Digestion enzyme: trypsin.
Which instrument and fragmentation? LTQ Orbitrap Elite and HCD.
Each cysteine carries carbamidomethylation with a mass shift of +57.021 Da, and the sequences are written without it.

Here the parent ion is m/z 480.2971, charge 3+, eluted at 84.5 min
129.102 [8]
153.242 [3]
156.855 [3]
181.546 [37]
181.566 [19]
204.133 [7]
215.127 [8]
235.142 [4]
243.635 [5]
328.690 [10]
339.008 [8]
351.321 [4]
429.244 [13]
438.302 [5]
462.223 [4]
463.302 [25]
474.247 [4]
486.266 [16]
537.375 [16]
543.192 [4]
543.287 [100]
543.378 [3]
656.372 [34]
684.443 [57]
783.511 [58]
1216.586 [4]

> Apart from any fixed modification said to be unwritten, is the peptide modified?
No, none.

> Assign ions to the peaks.
204.133 is y2+ +GK; 429.244 is y5+ +PGA; 215.127 is y5++; 486.266 is y6+ +G; 243.635 is y6++; 543.287 is y7+ +G; 656.372 is y8+ +L; 328.690 is y8++; 438.302 is b4+; 537.375 is b5+ +V; 684.443 is b6+ +F; 783.511 is b7+ +V; 129.102 is y1-H2O+

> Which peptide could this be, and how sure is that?
KPLVVFVLGGPGAGK (firm)

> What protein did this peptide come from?
UMP-CMP kinase (Cmpk1, Q9DBP5), residues 2 to 16.

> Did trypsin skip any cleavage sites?
Count: 0.

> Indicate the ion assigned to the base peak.
You are looking at y7+ at m/z 543.287, which corresponds to the last 7 residues (GGPGAGK), charge 1+.